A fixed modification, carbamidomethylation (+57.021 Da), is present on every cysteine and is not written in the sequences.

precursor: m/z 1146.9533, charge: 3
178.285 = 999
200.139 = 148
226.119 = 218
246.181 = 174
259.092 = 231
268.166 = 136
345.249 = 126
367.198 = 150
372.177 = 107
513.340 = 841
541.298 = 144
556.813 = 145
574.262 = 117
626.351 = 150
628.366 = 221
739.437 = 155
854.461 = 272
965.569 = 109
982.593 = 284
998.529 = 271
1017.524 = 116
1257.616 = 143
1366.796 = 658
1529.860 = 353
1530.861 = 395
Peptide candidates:
* EELPQFNSPTILLAENIYPSTVLQLDPAVVK | 0.90
Molecular formula: C158H252N36O49; Calculated monoisotopic mass: 3437.8334 Da; Matched intensity: 62%; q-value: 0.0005; Observed mass: 3437.838 Da; Stretches of unproven order: P4-I17, P19-V22, L23-L25, P27-A28, V30-K31
Peak assignments:
246.181,y2
345.249,y3
513.340,y5
628.366,y6
982.593,y9
1366.796,y13
1529.860,y14
259.092,b2
372.177,b3
965.569,y9-NH3
226.119,int(PQ)
268.166,int(PAV)
574.262,int(PQFNS)
626.351,int(PSTVLQ)
1530.861,y14+i

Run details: The sample analysed here came from Escherichia coli. Conditions of this sample: run type: fraction series; strain: K12; material: affinity pull-down eluate from cell lysate; genotype: SPA-tagged yacL; treatment: anti-FLAG pull-down, bait YacL; extract: sulfo-SDA crosslinked tryptic peptides, peptide size exclusion fraction; fraction: SEC fraction 06. The enzyme used for digestion was trypsin. Instrument of acquisition: Orbitrap Fusion Lumos.